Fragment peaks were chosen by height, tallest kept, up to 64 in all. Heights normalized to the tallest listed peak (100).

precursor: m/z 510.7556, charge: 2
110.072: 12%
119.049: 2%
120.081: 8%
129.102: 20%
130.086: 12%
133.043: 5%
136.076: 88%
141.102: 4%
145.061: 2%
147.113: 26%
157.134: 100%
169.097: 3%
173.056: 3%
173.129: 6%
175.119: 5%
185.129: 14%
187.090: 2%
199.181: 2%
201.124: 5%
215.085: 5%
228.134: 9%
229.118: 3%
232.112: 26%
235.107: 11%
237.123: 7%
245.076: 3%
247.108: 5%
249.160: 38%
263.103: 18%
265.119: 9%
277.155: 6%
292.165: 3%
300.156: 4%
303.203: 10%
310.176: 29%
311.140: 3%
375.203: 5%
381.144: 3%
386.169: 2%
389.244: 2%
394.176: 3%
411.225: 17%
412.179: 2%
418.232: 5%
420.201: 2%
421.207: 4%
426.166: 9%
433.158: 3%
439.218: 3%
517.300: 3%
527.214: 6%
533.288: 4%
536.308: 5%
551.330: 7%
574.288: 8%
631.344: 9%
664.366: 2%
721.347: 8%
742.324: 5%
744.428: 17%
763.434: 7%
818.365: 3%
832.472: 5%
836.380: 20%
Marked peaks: 147.113 [y1 +K]; 310.176 [y2 +Y]; 411.225 [y3 +T]; 574.288 [y4 +Y]; 836.380 [y6 +DF]; 185.129 [b2 +AI]; 300.156 [b3 +D]; 129.102 [y1-H2O]; 130.086 [y1-NH3]; 292.165 [y2-H2O]; 818.365 [y6-H2O]; 157.134 [a2]; 201.124 [ID-CO internal]; 229.118 [ID internal]; 235.107 [DF-CO internal]; 237.123 [YT-CO internal]; 247.108 [YT-H2O internal]; 263.103 [DF internal]; 265.119 [YT internal]; 311.140 [FY internal]; 426.166 [DFY internal]; 527.214 [DFYT internal]; 120.081 [F immonium]; 136.076 [Y immonium]
Peptide candidates:
#1 AIDFYTYK (0.99)
Modifications: none
Formula: C50H69N9O14
Monoisotopic mass: 1019.4964 Da
Precursor mass error: +0.2 ppm
Backbone bonds with an ion: 6 of 7
Protein: 26S proteasome non-ATPase regulatory subunit 1 (LOC118267453, A0A2H1W0Q6)
Species: Spodoptera frugiperda
Order taken from the database: A1-I2

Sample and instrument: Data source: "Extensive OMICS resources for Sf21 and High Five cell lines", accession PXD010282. Species listed for the study: Spodoptera frugiperda and Trichoplusia ni. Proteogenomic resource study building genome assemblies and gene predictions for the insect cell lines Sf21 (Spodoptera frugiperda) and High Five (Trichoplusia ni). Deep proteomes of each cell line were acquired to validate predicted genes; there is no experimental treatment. Conditions of this sample: strain: Sf21; material: cells; extract: tryptic peptides, high pH reversed-phase prefractionated; method: MaxQuant Andromeda peak list, HCD FTMS. Protein cleavage by trypsin. The peak lists were processed by MaxQuant, which moves fragments of known charge to their 1+ m/z.